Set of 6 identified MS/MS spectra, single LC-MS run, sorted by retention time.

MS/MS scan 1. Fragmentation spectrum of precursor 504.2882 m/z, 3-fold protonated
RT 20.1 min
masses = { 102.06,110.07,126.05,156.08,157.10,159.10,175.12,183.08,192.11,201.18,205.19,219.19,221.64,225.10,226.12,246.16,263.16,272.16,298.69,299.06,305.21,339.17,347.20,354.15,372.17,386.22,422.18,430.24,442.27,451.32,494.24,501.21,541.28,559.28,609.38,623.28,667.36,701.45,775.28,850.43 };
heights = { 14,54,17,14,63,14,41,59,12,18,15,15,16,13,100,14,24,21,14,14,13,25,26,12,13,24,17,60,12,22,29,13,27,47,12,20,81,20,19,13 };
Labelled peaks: 102.06 imm. E | 110.07 imm. H | 221.64 b(1)²⁺ | 263.16 b(2)-H2O²⁺ | 272.16 b(2)²⁺ | 305.21 whole tag | 386.22 b(4)²⁺ | 442.27 b(1) | 451.32 y(1) | 609.38 y(3)
Sequence: (itraq8)-HTVEMGTK(itraq8) 0.95
Error: -0.5 ppm
Cleavages seen: 5 of 7
Neutral mass: 1509.843 Da

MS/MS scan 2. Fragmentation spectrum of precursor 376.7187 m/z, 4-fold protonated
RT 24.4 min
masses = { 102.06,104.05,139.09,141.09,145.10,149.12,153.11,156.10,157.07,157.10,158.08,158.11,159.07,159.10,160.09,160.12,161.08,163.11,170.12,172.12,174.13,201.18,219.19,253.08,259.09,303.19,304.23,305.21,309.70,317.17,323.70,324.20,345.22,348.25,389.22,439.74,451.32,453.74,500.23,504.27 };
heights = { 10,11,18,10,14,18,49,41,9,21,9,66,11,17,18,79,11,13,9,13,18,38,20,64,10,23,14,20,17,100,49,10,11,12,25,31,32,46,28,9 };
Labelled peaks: 102.06 imm. E | 104.05 imm. M | 323.70 b(3)²⁺ | 389.22 b(4)²⁺ | 451.32 y(1) | 453.74 b(5)²⁺
Sequence: (itraq8)-RGQMEFK(itraq8) 0.98
Error: -2.1 ppm
Cleavages seen: 4 of 6
Neutral mass: 1502.846 Da

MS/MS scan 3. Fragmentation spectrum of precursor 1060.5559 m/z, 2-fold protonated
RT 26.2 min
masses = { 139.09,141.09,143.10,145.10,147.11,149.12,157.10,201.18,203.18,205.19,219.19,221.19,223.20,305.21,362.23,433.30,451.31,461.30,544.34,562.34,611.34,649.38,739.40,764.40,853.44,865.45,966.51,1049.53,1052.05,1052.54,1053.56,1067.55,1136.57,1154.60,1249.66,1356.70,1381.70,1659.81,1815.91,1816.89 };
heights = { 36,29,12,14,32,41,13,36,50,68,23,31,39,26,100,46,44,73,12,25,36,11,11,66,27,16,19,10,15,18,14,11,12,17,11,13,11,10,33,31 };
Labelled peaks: 362.23 b(1) | 433.30 a(2) | 451.31 y(1) | 461.30 b(2) | 544.34 b(3)-H2O | 562.34 b(3) | 611.34 y(2) | 649.38 b(4) | 739.40 y(3) | 764.40 b(5) | 853.44 y(4) | 865.45 b(6) | 966.51 b(7) | 1049.53 b(8)-H2O | 1052.05 prec-NH3²⁺ | 1053.56 y(6) | 1067.55 b(8) | 1136.57 b(9)-H2O | 1154.60 y(7) | 1249.66 b(10)-H2O | 1356.70 y(9) | 1381.70 b(11) | 1659.81 y(12)
Sequence: (itraq8)-GVTSDTTTSLNQC(cam)K(itraq8) 0.99
Error: -3.2 ppm
Cleavages seen: 12 of 13
Neutral mass: 2119.097 Da

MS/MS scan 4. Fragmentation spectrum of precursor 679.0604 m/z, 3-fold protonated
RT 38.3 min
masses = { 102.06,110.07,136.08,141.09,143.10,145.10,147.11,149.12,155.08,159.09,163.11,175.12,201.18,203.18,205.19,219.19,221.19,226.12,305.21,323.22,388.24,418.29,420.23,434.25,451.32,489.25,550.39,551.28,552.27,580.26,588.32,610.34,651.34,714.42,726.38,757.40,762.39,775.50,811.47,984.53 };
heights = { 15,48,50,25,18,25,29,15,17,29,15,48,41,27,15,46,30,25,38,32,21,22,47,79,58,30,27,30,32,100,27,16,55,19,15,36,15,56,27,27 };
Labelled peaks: 102.06 imm. E | 136.08 imm. Y | 434.25 b(1) | 451.32 y(1) | 550.39 y(2) | 551.28 int. PPEVQ | 610.34 b(3)-H2O | 757.40 b(4) | 775.50 y(4) | 984.53 b(6)
Sequence: (itraq8)-EPPEVQIYPQVK(itraq8) 0.99
Error: -0.8 ppm
Cleavages seen: 6 of 11
Neutral mass: 2034.159 Da

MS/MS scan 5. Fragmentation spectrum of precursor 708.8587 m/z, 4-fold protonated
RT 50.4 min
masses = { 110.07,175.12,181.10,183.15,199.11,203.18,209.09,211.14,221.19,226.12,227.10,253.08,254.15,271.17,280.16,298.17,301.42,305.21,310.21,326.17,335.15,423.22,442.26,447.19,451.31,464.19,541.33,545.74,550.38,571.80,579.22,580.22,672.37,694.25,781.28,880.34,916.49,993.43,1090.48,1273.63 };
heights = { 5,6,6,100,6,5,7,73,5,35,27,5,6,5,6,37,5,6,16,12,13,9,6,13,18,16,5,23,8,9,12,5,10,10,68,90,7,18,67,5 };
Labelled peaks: 110.07 imm. H | 271.17 b(2)²⁺ | 442.26 b(1) | 451.31 y(1) | 541.33 b(2) | 550.38 y(2) | 571.80 b(7)²⁺ | 672.37 b(3) | 916.49 b(5) | 1273.63 b(8)
Sequence: (itraq8)-HVMPFPEMPSFDVTESM(ox)VK(itraq8) 0.85
Error: -3.5 ppm
Cleavages seen: 8 of 18
Neutral mass: 2831.406 Da

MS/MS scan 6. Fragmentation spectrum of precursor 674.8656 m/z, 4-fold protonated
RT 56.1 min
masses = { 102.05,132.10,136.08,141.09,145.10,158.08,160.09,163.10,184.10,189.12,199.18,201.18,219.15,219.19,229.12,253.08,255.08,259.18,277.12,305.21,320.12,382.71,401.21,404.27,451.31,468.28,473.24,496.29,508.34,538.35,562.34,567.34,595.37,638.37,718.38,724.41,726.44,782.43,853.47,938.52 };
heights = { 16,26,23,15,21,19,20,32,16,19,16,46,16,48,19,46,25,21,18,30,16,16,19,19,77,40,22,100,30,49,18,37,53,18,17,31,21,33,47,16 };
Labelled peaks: 102.05 imm. E | 136.08 imm. Y | 320.12 int. DGF | 451.31 y(1) | 468.28 b(1) | 508.34 y(2) | 567.34 b(2) | 595.37 y(3) | 638.37 b(3) | 724.41 y(4) | 782.43 b(5) | 853.47 b(6) | 938.52 y(6)
Sequence: (itraq8)-YVASGAIDGFINVFDVESGK(itraq8) 0.99
Error: +0.5 ppm
Cleavages seen: 10 of 19
Neutral mass: 2695.433 Da

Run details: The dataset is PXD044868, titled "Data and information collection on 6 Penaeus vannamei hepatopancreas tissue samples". Derived from Penaeus vannamei. Hepatopancreas protein extraction, iTRAQ labelling of pooled subgroups (3 per group), LC-MS/MS on a Q Exactive HF. Experimental condition: material: hepatopancreas; treatment: white spot syndrome virus infection; time: 12 h post infection. Peptides were produced with trypsin as the protease. Spectrometer: Q Exactive HF.